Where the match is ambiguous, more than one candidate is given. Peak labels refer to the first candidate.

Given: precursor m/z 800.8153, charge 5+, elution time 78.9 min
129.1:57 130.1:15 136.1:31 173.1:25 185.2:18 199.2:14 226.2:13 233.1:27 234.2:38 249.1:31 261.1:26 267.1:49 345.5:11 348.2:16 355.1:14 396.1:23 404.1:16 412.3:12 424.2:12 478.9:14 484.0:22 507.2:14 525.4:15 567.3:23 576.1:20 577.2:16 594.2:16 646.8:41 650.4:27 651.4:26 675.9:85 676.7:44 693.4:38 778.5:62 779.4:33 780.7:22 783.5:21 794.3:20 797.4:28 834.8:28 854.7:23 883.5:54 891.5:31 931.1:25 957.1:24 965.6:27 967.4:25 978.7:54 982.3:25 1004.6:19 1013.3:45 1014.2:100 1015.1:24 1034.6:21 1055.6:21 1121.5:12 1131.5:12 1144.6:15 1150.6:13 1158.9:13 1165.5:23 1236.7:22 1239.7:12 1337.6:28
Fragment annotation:
y1-H2O	129.1
imm Y	136.1
y2	234.2
b2-H2O	249.1
b2	267.1
b3	396.1
y4	404.1
b4-H2O	507.2
y5	567.3
b5-H2O	594.2
b6-H2O	693.4
y14++	783.5
b7-H2O	794.3
precursor-H2O^5	797.4
b8 or y16++	883.5
b17++	931.1
b18-H2O++	978.7
y18++	1013.3
a10	1055.6
y10	1165.5
y11	1236.7
y12	1337.6
Putative peptide: EHEESVTATVPRLPADKIPYSLDLTAHFQSVYGISK as its M+1 isotope
Assignment confidence: probable, 90%
Formula: C180H280N46O57 | Bond coverage: 11 of 35 | Source protein: MGC83495 protein (vwa5a.2.L, Q6IND5) | Location: 158-193 | Organism: Xenopus laevis

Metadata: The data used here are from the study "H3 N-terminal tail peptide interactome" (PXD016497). Material from Xenopus laevis was analysed. Experimental condition: material: egg extract; extract: biotinylated H3.3 N-terminal tail peptide pull-down, streptavidin beads. The proteins were cleaved with trypsin. The spectra come from Orbitrap Fusion, and fragmentation was by HCD. Fragment tolerance: 0.5 m/z.